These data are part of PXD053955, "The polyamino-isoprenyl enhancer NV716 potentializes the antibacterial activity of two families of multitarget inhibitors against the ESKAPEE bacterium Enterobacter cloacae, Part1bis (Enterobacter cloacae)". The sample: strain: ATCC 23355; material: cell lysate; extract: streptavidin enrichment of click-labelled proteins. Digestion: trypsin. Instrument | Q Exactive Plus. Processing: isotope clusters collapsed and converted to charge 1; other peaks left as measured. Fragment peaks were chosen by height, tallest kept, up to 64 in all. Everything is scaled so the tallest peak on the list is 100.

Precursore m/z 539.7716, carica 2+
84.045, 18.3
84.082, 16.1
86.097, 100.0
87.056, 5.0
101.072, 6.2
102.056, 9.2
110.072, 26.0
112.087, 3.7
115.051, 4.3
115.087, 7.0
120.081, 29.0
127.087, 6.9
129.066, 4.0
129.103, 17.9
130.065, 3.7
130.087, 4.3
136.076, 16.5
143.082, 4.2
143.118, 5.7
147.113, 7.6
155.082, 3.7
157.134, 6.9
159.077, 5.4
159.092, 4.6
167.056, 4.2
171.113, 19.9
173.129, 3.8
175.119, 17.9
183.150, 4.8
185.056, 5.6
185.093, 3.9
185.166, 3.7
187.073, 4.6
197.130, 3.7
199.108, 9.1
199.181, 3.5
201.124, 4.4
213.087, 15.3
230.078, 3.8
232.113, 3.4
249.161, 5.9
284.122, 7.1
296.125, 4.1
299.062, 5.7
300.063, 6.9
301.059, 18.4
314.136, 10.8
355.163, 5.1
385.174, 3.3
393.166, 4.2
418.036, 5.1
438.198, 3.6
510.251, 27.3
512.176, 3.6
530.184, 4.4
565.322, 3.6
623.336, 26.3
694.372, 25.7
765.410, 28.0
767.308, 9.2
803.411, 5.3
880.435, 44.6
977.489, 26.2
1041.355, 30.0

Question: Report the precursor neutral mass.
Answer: Take the m/z, subtract 1.00728, multiply what remains by 2, and you get 1077.529 Da.

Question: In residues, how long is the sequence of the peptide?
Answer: It contains 10 residues.

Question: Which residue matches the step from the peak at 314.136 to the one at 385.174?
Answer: The gap is 71.038, which matches alanine (A), residue mass 71.037.

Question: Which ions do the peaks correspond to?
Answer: 175.119 = y1 +R; 510.251 = y4 +GFM; 623.336 = y5 +L; 694.372 = y6 +A; 765.410 = y7 +A; 880.435 = y8 +D; 977.489 = y9 +P; 199.108 = b2 +TP; 314.136 = b3 +D; 385.174 = b4 +A; 296.125 = b3-H2O; 438.198 = b5-H2O; 171.113 = a2; 115.087 = internal-AA-CO; 143.082 = internal-AA; 159.077 = internal-DA-CO; 185.093 = internal-PD-CO; 187.073 = internal-DA; 213.087 = internal-PD; 355.163 = internal-PDAA; 86.097 = imm L/I; 112.087 = imm R-NH3; 120.081 = imm F

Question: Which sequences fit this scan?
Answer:
#1 TPDAALGFMR 99%

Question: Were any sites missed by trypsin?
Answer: No, none.

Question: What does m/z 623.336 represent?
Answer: m/z: 623.336 | Ion: y5 | Description: the last 5 residues (LGFMR), charge 1+

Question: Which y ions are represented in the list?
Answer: y1, y4, y5, y6, y7, y8 and y9.